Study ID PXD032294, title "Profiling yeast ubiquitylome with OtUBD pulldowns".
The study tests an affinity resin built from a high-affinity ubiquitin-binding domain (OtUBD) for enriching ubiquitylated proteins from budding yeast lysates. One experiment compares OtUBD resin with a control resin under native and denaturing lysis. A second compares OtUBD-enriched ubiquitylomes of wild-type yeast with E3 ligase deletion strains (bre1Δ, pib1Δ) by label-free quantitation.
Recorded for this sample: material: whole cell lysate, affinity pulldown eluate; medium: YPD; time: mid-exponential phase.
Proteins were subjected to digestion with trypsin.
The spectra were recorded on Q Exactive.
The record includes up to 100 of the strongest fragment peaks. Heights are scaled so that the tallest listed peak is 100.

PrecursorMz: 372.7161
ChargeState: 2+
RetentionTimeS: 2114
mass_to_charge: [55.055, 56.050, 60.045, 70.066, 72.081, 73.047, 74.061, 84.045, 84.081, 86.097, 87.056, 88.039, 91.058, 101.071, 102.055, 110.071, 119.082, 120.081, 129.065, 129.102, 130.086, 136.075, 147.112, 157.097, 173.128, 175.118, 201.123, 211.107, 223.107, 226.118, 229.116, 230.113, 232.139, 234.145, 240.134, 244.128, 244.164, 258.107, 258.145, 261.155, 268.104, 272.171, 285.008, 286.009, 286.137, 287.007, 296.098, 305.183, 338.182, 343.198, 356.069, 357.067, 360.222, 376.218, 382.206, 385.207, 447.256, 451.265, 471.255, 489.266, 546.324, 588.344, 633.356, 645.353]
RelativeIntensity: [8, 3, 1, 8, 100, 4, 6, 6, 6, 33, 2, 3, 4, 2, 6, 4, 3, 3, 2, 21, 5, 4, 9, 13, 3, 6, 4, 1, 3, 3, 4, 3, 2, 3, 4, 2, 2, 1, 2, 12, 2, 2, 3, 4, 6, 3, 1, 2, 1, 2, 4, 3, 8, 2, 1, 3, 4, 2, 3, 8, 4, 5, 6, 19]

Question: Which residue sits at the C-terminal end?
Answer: Lysine, K.

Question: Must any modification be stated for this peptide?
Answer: No, none.

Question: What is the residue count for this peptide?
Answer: Number of residues: 7.

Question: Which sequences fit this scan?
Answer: VGVEVNK [secure]

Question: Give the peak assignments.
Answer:
72.081  immonium V
129.102  a2
645.353  y6
157.097  b2
261.155  y2
147.112  y1
489.266  y4
360.222  y3
84.045  immonium E-H2O
84.081  immonium K-NH3
286.137  int GVE
102.055  immonium E
130.086  y1-NH3
229.116  int VE
201.123  int VE-CO
471.255  y4-H2O
385.207  b4
244.128  y2-NH3
343.198  y3-NH3
87.056  immonium N
211.107  int VE-H2O

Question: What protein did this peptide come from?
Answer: Transcription elongation factor S-II (DST1, P07273), residues 46 to 52.

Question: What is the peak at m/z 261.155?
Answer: That's y2 at m/z 261.155, in other words the last 2 residues (NK), charge 1+.

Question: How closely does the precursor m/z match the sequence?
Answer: Since the calculated m/z is 372.7162, the error works out to -0.1 ppm.

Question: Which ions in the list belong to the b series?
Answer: b2 and b4.